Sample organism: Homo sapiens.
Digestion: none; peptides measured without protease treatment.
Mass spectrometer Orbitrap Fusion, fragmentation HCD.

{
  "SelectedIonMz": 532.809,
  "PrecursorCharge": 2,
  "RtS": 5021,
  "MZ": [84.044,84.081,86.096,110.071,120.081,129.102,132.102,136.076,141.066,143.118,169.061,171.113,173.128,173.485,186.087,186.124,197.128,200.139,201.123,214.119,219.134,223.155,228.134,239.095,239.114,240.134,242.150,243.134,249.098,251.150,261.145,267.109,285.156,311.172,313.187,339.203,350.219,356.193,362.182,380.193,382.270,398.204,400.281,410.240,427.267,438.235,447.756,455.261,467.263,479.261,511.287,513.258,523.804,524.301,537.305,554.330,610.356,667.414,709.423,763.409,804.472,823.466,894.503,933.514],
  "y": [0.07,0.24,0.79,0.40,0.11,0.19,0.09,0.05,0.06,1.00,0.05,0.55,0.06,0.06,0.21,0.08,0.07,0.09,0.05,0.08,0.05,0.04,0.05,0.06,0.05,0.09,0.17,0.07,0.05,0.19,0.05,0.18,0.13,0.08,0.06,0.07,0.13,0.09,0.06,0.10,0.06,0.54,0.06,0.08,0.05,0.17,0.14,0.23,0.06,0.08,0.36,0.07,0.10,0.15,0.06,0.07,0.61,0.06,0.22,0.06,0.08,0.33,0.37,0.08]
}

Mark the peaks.
| m/z | ion |
|---|---|
| 132.102 | y1 |
| 261.145 | y2 |
| 398.204 | y3 |
| 511.287 | y4 |
| 610.356 | y5 |
| 709.423 | y6 |
| 823.466 | y7 |
| 894.503 | y8 |
| 447.756 | y8^2 |
| 171.113 | b2 |
| 242.150 | b3 |
| 356.193 | b4 |
| 455.261 | b5 |
| 554.330 | b6 |
| 667.414 | b7 |
| 804.472 | b8 |
| 933.514 | b9 |
| 467.263 | b9^2 |
| 243.134 | y2-H2O |
| 380.193 | y3-H2O |
| 438.235 | b5-NH3 |
| 537.305 | b6-NH3 |
| 143.118 | a2 |
| 427.267 | a5 |
| 523.804 | precursor-H2O^2 |
| 524.301 | precursor-NH3^2 |
| 186.087 | AN internal |
| 186.124 | NV-CO internal |
| 214.119 | NV internal |
| 223.155 | LH-CO internal |
| 239.114 | HE-CO internal |
| 249.098 | HE-H2O internal |
| 251.150 | LH internal |
| 267.109 | HE internal |
| 285.156 | ANV internal |
| 313.187 | NVV internal |
| 350.219 | VLH internal |
| 479.261 | VLHE internal |
| 84.044 | imm(E-H2O) |
| 86.096 | imm(L/I) |
| 110.071 | imm(H) |

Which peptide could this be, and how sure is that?
GLANVVLHEL (0.99)

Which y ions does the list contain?
y1, y2, y3, y4, y5, y6, y7 and y8.

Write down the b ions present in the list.
b2, b3, b4, b5, b6, b7, b8 and b9.

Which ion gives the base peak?
m/z 143.118 is due to a2, that is, the first 2 residues (GL), charge 1+, minus CO.